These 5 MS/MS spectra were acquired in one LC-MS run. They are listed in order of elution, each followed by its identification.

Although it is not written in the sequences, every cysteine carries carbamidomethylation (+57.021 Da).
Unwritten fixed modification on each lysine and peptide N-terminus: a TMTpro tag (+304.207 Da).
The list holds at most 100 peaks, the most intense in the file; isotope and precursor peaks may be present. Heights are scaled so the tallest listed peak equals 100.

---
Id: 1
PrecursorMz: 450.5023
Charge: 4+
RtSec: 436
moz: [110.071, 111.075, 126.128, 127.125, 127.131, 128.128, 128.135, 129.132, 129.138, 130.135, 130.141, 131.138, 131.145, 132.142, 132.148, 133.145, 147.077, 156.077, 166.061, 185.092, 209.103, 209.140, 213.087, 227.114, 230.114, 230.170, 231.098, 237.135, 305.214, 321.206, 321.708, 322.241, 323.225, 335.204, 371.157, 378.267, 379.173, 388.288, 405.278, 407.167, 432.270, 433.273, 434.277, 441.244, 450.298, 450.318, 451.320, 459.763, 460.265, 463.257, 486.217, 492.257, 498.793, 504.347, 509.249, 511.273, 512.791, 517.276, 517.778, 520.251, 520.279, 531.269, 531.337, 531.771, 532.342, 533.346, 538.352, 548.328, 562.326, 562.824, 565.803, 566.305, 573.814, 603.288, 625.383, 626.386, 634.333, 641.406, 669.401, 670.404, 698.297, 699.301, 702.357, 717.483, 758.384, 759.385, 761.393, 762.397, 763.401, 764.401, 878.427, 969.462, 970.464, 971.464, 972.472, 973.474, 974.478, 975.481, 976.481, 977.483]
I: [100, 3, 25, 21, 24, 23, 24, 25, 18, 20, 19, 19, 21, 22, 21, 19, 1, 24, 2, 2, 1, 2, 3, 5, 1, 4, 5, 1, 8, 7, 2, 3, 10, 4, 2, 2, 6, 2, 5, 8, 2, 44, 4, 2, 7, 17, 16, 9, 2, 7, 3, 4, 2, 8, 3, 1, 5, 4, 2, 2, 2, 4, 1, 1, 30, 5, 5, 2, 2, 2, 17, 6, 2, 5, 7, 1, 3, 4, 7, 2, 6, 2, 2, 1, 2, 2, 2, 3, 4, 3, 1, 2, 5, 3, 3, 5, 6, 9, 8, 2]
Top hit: QVHPDTGISSK with a sodium ion in place of a proton (+21.982 Da) (unlocalised)
Estimated probability: 0.90
Not ruled out: none
Marked peaks: 110.071 immonium H, 111.075 immonium H isotope, 126.128 tag reporter, 127.125 tag reporter, 127.131 tag reporter, 128.128 tag reporter, 128.135 tag reporter, 129.132 tag reporter, 129.138 tag reporter, 130.135 tag reporter, 130.141 tag reporter, 131.138 tag reporter, 131.145 tag reporter, 132.142 tag reporter, 132.148 tag reporter, 133.145 tag reporter, 209.140 internal-VH-CO, 237.135 internal-VH, 305.214 intact tag, 335.204 b3(2+), 405.278 a1, 433.273 b1, 434.277 b1 isotope, 504.347 a2, 517.276 y7(2+), 517.778 y7(2+) isotope, 531.269 b7(2+), 531.771 b7(2+) isotope, 532.342 b2, 533.346 b2 isotope, 538.352 y2, 565.803 y8(2+), 566.305 y8(2+) isotope, 625.383 y3, 626.386 y3 isotope, 634.333 y9(2+), 641.406 a3, 669.401 b3, 670.404 b3 isotope

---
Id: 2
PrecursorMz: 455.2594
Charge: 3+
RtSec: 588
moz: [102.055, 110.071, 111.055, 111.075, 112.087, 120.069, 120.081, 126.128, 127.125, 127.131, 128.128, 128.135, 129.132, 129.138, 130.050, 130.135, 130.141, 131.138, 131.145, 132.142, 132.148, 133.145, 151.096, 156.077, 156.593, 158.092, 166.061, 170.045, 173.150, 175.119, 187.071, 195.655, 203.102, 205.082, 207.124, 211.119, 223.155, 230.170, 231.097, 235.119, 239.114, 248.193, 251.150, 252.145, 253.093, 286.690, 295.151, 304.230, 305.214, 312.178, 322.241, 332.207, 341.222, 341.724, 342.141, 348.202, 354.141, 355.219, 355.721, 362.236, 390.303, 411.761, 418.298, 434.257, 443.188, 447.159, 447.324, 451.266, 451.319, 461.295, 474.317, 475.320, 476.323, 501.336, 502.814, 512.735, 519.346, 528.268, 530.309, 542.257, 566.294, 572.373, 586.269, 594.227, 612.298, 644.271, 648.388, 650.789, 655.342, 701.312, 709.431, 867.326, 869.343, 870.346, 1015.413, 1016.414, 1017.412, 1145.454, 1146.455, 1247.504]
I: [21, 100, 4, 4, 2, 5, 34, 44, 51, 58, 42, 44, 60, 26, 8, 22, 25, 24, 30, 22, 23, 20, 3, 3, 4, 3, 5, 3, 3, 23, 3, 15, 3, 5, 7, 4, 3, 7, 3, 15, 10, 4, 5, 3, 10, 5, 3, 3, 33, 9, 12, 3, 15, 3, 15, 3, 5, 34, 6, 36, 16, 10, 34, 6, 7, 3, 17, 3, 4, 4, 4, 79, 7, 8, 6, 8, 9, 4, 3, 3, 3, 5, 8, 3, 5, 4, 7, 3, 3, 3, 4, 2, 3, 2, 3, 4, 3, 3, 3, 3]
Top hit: GIPHLVTHDA
Estimated probability: 0.99
Not ruled out: none
Modifications: only the fixed ones | Theoretical neutral mass: 1362.7580 Da | Bonds covered: 8 of 9
Marked peaks: 110.071 immonium H, 111.075 immonium H isotope, 126.128 tag reporter, 127.125 tag reporter, 127.131 tag reporter, 128.128 tag reporter, 128.135 tag reporter, 129.132 tag reporter, 129.138 tag reporter, 130.135 tag reporter, 130.141 tag reporter, 131.138 tag reporter, 131.145 tag reporter, 132.142 tag reporter, 132.148 tag reporter, 133.145 tag reporter, 187.071 y2-H2O, 205.082 y2, 207.124 internal-PH-CO, 211.119 internal-TH-CO, 223.155 internal-HL-CO, 235.119 internal-PH, 239.114 internal-TH, 251.150 internal-HL, 253.093 internal-HD, 305.214 intact tag, 342.141 y3, 348.202 internal-IPH, 354.141 internal-THD, 355.219 b4(2+), 355.721 b4(2+) isotope, 362.236 b1, 411.761 b5(2+), 443.188 y4, 447.324 a2, 451.266 internal-HLVT, 461.295 b6(2+), 475.320 b2, 476.323 b2 isotope, 502.814 b7-H2O(2+), 542.257 y5, 572.373 b3, 655.342 y6, 709.431 b4

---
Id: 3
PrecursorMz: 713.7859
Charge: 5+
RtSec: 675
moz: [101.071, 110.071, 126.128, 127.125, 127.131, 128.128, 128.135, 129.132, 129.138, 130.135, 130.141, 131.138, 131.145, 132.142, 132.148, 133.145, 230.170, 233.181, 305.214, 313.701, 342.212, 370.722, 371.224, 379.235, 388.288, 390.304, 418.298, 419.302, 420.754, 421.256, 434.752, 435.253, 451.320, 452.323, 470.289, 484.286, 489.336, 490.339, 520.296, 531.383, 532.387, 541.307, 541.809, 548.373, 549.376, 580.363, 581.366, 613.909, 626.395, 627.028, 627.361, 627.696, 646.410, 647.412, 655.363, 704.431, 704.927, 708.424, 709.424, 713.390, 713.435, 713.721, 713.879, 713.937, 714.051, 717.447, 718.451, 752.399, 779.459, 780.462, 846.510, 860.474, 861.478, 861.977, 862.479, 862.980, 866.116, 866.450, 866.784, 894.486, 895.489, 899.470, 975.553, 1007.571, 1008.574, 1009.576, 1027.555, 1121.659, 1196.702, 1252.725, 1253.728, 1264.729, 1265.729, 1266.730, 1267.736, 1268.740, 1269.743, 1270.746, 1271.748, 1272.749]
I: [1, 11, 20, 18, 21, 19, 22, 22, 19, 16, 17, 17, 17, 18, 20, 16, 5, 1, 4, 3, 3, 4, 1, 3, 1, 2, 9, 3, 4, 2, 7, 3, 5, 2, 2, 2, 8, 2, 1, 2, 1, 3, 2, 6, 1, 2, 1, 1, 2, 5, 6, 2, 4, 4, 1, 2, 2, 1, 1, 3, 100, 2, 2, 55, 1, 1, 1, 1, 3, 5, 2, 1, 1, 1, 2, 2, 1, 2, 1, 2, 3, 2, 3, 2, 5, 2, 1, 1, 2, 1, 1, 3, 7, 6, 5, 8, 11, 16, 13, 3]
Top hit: LAHGGQVNLDMEDHRDEDFVKPK as its M+2 isotope
Estimated probability: 0.99
Not ruled out: none
Modifications: only the fixed ones | Theoretical neutral mass: 3561.8820 Da | Bonds covered: 13 of 22 | Species: Mus musculus
Marked peaks: 101.071 immonium Q, 110.071 immonium H, 126.128 tag reporter, 127.125 tag reporter, 127.131 tag reporter, 128.128 tag reporter, 128.135 tag reporter, 129.132 tag reporter, 129.138 tag reporter, 130.135 tag reporter, 130.141 tag reporter, 131.138 tag reporter, 131.145 tag reporter, 132.142 tag reporter, 132.148 tag reporter, 133.145 tag reporter, 305.214 intact tag, 313.701 b3(2+), 342.212 b4(2+), 370.722 b5(2+), 371.224 b5(2+) isotope, 390.304 a1, 418.298 b1, 419.302 b1 isotope, 434.752 b6(2+), 435.253 b6(2+) isotope, 451.320 y1, 452.323 y1 isotope, 484.286 b7(2+), 489.336 b2, 490.339 b2 isotope, 541.307 b8(2+), 541.809 b8(2+) isotope, 548.373 y2, 549.376 y2 isotope, 613.909 y5(2+), 626.395 b3, 627.028 y10(3+), 627.361 y10(3+) isotope, 627.696 y10(3+) 2nd isotope, 655.363 b10(2+), 866.116 y16(3+), 866.450 y16(3+) isotope, 866.784 y16(3+) 2nd isotope

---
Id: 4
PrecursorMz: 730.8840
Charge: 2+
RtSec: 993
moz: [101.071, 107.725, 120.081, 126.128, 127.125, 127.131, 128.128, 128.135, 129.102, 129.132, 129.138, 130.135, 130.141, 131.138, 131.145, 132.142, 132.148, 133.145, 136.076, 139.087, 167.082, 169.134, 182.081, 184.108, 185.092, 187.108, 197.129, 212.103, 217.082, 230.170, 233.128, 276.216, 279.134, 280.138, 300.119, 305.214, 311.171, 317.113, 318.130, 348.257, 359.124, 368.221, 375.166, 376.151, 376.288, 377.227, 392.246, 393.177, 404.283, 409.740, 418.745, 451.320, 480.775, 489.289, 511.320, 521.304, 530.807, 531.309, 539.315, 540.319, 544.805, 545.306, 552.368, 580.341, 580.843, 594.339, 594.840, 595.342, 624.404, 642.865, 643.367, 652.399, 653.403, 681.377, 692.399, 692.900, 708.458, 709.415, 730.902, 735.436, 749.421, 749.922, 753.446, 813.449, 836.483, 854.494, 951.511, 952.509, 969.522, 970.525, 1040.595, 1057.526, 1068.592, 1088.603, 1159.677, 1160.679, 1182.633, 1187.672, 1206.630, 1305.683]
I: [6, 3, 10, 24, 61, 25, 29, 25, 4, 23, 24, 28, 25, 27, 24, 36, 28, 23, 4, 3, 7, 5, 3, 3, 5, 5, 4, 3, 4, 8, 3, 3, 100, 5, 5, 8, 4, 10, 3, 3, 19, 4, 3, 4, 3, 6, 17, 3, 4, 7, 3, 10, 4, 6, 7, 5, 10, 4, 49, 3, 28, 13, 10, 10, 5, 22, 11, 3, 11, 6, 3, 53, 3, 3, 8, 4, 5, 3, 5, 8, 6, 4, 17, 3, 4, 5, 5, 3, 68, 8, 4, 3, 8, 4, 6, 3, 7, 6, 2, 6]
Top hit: SFITTDVNPY
Estimated probability: 0.99
Not ruled out: none
Modifications: only the fixed ones | Theoretical neutral mass: 1459.7520 Da | Bonds covered: 9 of 9 | Species: Mus musculus
Marked peaks: 120.081 immonium F, 126.128 tag reporter, 127.125 tag reporter, 127.131 tag reporter, 128.128 tag reporter, 128.135 tag reporter, 129.132 tag reporter, 129.138 tag reporter, 130.135 tag reporter, 130.141 tag reporter, 131.138 tag reporter, 131.145 tag reporter, 132.142 tag reporter, 132.148 tag reporter, 133.145 tag reporter, 136.076 immonium Y, 182.081 y1, 184.108 internal-NP-CO, 212.103 internal-NP, 217.082 internal-TD, 279.134 y2, 280.138 y2 isotope, 300.119 internal-TTD-H2O, 305.214 intact tag, 311.171 internal-VNP, 318.130 internal-TTD, 375.166 y3-H2O, 376.151 y3-NH3, 392.246 b1, 393.177 y3, 511.320 a2, 521.304 b2-H2O, 539.315 b2, 540.319 b2 isotope, 624.404 a3, 652.399 b3, 653.403 b3 isotope, 735.436 b4-H2O, 753.446 b4, 836.483 b5-H2O, 854.494 b5, 951.511 b6-H2O, 952.509 b6-H2O isotope, 969.522 b6, 970.525 b6 isotope, 1040.595 a7, 1068.592 b7, 1182.633 b8

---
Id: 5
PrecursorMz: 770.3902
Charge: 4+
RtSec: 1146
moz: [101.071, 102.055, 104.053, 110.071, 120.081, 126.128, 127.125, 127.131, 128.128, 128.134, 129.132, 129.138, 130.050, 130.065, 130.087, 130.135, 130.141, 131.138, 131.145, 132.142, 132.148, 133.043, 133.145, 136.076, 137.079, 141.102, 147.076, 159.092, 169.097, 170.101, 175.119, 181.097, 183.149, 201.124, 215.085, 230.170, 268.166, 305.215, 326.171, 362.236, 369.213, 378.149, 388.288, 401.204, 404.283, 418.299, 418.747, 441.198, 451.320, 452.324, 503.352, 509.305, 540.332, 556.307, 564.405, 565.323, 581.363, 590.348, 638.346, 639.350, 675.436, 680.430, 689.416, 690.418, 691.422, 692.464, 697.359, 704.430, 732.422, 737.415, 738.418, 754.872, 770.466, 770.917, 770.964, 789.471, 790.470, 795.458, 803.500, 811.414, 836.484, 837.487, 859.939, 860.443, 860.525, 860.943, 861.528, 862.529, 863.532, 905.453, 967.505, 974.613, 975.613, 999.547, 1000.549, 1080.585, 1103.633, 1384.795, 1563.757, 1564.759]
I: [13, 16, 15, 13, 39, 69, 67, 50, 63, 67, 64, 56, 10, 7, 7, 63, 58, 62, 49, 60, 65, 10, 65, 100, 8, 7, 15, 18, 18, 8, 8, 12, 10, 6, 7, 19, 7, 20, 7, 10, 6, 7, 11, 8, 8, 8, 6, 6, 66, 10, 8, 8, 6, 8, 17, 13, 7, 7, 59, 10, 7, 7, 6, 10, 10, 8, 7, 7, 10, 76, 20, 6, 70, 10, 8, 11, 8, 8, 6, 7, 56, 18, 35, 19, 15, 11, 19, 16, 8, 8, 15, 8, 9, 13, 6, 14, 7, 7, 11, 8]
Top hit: GFEVVYMTEPIDEYCVQQLK plus a sodium ion in place of a proton (+21.982 Da), site not determined
Estimated probability: 0.90
Not ruled out: none
Species: Mus musculus
Marked peaks: 101.071 immonium Q, 102.055 immonium E, 104.053 immonium M, 120.081 immonium F, 126.128 tag reporter, 127.125 tag reporter, 127.131 tag reporter, 128.128 tag reporter, 128.134 tag reporter, 129.132 tag reporter, 129.138 tag reporter, 130.135 tag reporter, 130.141 tag reporter, 131.138 tag reporter, 131.145 tag reporter, 132.142 tag reporter, 132.148 tag reporter, 133.043 immonium C(cam), 133.145 tag reporter, 136.076 immonium Y, 137.079 immonium Y isotope, 305.215 intact tag, 362.236 b1, 451.320 y1, 452.324 y1 isotope, 509.305 b2, 564.405 y2, 638.346 b3, 639.350 b3 isotope, 675.436 y3-NH3, 692.464 y3, 737.415 b4, 738.418 b4 isotope, 754.872 y9(2+), 803.500 y4-NH3, 811.414 y10(2+), 836.484 b5, 837.487 b5 isotope, 859.939 y11(2+), 860.443 y11(2+) isotope, 860.943 y11(2+) 2nd isotope, 999.547 b6, 1000.549 b6 isotope

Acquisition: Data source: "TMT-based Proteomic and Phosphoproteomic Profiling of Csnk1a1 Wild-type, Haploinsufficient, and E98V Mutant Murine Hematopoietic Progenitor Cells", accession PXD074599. Species: Mus musculus. Experimental condition: material: hematopoietic progenitor cells; extract: total proteome; mixed genotypes: Csnk1a1 wild type, heterozygous floxed, haploinsufficient, E98V mutant; fraction: 28. The peptides result from digestion with trypsin. Fragmentation by HCD; spectra measured on Orbitrap Exploris 480.